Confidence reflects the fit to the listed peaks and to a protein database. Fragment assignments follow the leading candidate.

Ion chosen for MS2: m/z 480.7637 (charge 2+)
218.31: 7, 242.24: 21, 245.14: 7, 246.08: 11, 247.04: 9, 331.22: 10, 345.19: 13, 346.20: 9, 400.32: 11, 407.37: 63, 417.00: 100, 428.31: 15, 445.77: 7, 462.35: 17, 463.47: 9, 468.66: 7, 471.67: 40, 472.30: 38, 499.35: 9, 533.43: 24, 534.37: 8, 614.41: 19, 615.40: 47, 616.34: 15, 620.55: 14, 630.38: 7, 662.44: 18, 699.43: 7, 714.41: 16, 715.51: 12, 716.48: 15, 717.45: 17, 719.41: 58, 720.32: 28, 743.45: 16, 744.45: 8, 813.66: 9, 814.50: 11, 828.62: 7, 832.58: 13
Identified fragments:
ion	m/z
y2	218.31
y3	331.22
y4	462.35
y5	533.43
y6	662.44
y7	719.41
y8	832.58
y8++	417.00
b3	242.24
b5	428.31
b6	499.35
b7	630.38
b8	743.45
b9	814.50
a5	400.32
prec-H2O++	471.67
y5 isotope	534.37
y7 isotope	720.32
b8 isotope	744.45
Proposed peptide: GALGEAMIAK 99%
PTMs: none; Chemical formula: C41H73N11O13S; Matched intensity: 54%; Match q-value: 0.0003; Residues the ladder does not order: G1-A2

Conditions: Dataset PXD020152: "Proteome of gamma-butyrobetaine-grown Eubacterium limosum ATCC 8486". The sample under study is from Eubacterium limosum. Sample conditions: strain: ATCC 8486; genome: CP019962.1; material: cells; treatment: gamma-butyrobetaine as growth substrate; dose: 50 mM; medium: defined anaerobic low salt medium. Digestion protease: trypsin. Spectra from Orbitrap Fusion. Low-resolution MS/MS; allow 0.5 m/z on fragment masses.